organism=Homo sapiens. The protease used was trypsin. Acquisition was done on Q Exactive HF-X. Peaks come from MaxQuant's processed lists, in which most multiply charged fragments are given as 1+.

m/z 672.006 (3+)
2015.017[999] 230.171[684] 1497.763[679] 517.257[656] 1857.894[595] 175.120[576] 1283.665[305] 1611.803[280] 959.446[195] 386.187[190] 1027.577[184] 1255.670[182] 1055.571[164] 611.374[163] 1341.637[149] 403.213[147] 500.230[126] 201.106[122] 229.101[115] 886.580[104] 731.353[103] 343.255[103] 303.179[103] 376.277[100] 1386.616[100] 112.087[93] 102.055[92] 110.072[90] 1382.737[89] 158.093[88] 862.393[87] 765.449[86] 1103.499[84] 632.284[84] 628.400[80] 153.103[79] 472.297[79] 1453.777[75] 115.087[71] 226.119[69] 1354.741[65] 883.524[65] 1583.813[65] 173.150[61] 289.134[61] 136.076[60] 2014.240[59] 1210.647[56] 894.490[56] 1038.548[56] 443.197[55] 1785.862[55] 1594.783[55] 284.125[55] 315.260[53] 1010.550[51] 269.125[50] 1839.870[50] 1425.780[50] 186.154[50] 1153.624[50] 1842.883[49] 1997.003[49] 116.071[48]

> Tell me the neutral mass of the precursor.
Neutral mass: 2012.996 Da; formula: (m/z − 1.00728) × 3.

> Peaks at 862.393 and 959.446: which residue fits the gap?
The match is proline (P): gap 97.053, residue mass 97.053.

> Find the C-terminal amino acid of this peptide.
Arginine [R].

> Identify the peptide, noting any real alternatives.
[TMT6plex]-IERPGEGSPMVDNPMR - 99%

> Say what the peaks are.
102.055 is imm. E, 112.087 is imm. R-17, 158.093 is y1-17, 175.120 is y1, 201.106 is int. PM-28, 229.101 is int. PM, 230.171 is tag ion, 284.125 is int. PGE, 289.134 is y2-17, 315.260 is a1, 343.255 is b1, 386.187 is y3-17, 403.213 is y3, 443.197 is int. PMVD, 472.297 is b2, 500.230 is y4-17, 517.257 is y4, 611.374 is b3-17, 628.400 is b3, 632.284 is y5, 731.353 is y6, 765.449 is b5-17, 862.393 is y7, 894.490 is b6-17, 959.446 is y8, 1027.577 is a8, 1038.548 is b8-17, 1055.571 is b8, 1103.499 is y10, 1255.670 is a10, 1283.665 is b10, 1354.741 is a11, 1382.737 is b11, 1386.616 is y13, 1497.763 is b12, 1583.813 is a13, 1594.783 is b13-17, 1611.803 is b13

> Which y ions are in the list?
y1, y3, y4, y5, y6, y7, y8, y10 and y13.

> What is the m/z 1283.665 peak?
Ion: b10. m/z: 1283.665. Corresponds to the first 10 residues (IERPGEGSPM), charge 1+.

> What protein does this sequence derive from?
E3 ubiquitin-protein ligase UHRF1 (UHRF1, Q96T88), residues 280 to 295.

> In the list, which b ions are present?
b1, b2, b3, b8, b10, b11, b12 and b13.